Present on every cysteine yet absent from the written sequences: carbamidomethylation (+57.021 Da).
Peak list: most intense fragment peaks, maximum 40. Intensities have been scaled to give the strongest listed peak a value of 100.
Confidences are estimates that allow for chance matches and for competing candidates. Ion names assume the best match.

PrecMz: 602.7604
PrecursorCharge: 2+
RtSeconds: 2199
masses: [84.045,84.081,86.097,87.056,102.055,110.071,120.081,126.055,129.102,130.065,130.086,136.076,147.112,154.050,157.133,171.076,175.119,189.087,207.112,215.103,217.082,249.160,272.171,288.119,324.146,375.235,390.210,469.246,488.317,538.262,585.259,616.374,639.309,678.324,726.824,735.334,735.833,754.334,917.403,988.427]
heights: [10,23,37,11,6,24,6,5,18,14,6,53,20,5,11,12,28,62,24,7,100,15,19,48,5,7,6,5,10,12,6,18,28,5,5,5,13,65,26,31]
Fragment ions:
* 175.119 = y1 +R
* 538.262 = y4 +FSE
* 639.309 = y5 +T
* 754.334 = y6 +N[Deamidated]
* 917.403 = y7 +Y
* 988.427 = y8 +A
* 217.082 = b2 +SE
* 288.119 = b3 +A
* 189.087 = a2
* 84.045 = imm. E-H2O
* 102.055 = imm. E
* 120.081 = imm. F
* 136.076 = imm. Y
Possible sequences:
* SEAYN[Deamidated]TFSER | 99%
Formula: C51H73N13O21
Mass error: +1.5 ppm
Matched intensity: 59%
Backbone bonds with an ion: 6 of 9
Neutral mass: 1203.506 Da
Stretches of unproven order: S1-E2, F7-E9

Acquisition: Source species: Homo sapiens. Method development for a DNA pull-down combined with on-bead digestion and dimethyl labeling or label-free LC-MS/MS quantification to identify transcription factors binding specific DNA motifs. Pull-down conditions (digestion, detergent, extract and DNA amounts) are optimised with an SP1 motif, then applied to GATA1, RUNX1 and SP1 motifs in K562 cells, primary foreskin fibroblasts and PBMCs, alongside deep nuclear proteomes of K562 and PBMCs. Sample details: material: peripheral blood mononuclear cell nuclear extract; treatment: none (nuclear proteome); extract: nuclear extract, FASP digest; method: label-free, SAX fractionation; fraction: SAX pH 6. Digestion was done with trypsin. Frag. method: HCD.